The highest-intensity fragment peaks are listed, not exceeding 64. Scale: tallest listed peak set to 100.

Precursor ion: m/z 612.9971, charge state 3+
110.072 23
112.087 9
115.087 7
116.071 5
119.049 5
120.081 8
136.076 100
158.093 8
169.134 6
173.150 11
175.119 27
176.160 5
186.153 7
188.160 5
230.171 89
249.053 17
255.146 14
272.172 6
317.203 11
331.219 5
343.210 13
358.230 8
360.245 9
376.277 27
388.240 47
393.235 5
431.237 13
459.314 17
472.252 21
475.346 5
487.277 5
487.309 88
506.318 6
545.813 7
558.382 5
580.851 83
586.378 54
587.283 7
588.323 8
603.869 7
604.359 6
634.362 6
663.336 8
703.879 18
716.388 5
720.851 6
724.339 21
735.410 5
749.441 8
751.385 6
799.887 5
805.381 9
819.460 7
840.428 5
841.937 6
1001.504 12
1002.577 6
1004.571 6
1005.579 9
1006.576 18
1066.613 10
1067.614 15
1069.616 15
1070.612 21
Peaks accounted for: 175.12 -> y1 +R; 431.24 -> y4 +ANA; 805.38 -> y8; 1001.50 -> y10 +PV; 393.24 -> b1 +(+229.16)-Y; 506.32 -> b2 +L; 703.88 -> b11++; 158.09 -> y1-NH3; 819.46 -> b5-NH3; 112.09 -> imm. R-NH3; 136.08 -> imm. Y; 230.17 -> tag ion
Plausible peptides:
1. (+229.16)-YLSSRPVASTDANAR (probable, 90%)
Mods: a TMT 6/10/11-plex tag on the N-terminus
Chemical formula: C75[13C]4H130N23[15N]O26
Monoisotopic mass: 1835.9693 Da
Error: +0.1 ppm
Matched intensity: 29%
Backbone bonds with an ion: 6 of 14
Protein: ATP-dependent RNA helicase DDX54 (CG6994, Q8SY39)
Protein positions: 450-464
Organism: Drosophila melanogaster
Precursor neutral mass: 1835.969 Da
Order not shown by the fragments: S3-R5, P6-V7, A8-D11, A12-A14

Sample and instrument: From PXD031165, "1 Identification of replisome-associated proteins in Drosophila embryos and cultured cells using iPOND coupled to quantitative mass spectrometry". This one is from Drosophila melanogaster. EdU pulse (about 10 min) or thymidine chase (30 min), formaldehyde fixation, click biotinylation, streptavidin capture; trypsin digestion, TMT10plex labelling, MudPIT LC-MS/MS on Exploris 480 (embryos) or Q Exactive HF (S2 cells), Proteome Discoverer search results. Digestion protease: trypsin. The fragmentation method was HCD.